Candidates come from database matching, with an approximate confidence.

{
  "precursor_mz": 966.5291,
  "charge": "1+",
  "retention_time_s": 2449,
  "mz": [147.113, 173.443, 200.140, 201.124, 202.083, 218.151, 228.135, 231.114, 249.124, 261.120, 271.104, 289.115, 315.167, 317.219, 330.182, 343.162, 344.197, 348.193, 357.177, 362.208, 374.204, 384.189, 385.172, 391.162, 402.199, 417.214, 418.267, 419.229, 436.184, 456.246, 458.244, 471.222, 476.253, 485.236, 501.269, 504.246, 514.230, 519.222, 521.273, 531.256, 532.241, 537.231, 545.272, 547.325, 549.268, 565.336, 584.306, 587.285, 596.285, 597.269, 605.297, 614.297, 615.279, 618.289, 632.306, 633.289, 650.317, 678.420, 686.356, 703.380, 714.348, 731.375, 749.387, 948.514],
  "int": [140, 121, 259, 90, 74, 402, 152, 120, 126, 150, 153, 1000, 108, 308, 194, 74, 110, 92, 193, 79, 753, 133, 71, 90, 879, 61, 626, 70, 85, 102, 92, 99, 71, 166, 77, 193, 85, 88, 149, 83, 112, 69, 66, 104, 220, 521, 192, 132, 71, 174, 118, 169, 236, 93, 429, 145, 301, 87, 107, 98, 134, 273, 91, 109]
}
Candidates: {"SSNIFTVAK": "firm, 99%"}
Modified residues: none
Elemental formula: C43H71N11O14
Precursor mass error: +3.8 ppm
Intensity explained: 72%
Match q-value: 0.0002
From protein: AP-1 complex subunit beta-1 (AP1B1, Q10567)
Species: Homo sapiens
Fragment matches: y1 = 147.11, y2-H2O = 200.14, int. TV = 201.12, int. SN = 202.08, y2 = 218.15, int. NI = 228.14, int. FT-H2O = 231.11, int. FT = 249.12, a3 = 261.12, b3 = 289.12, int. SNI = 315.17, y3 = 317.22, int. FTV-H2O = 330.18, int. IFT-H2O = 344.20, int. FTV = 348.19, int. IFT = 362.21, a4 = 374.20, b4-H2O = 384.19, b4-NH3 = 385.17, b4 = 402.20, y4 = 418.27, int. FTVA = 419.23, int. NIFT = 476.25, a5 = 521.27, b5-H2O = 531.26, b5-NH3 = 532.24, y5-H2O = 547.33, b5 = 549.27, y5 = 565.34, b6-H2O = 632.31, b6-NH3 = 633.29, b6 = 650.32, y6 = 678.42, b7-H2O = 731.38, b7 = 749.39, prec-H2O = 948.51

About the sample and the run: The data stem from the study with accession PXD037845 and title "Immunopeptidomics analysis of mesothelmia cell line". This sample is of Homo sapiens origin. The peptides were measured without protease digestion. These spectra were measured on Orbitrap Fusion.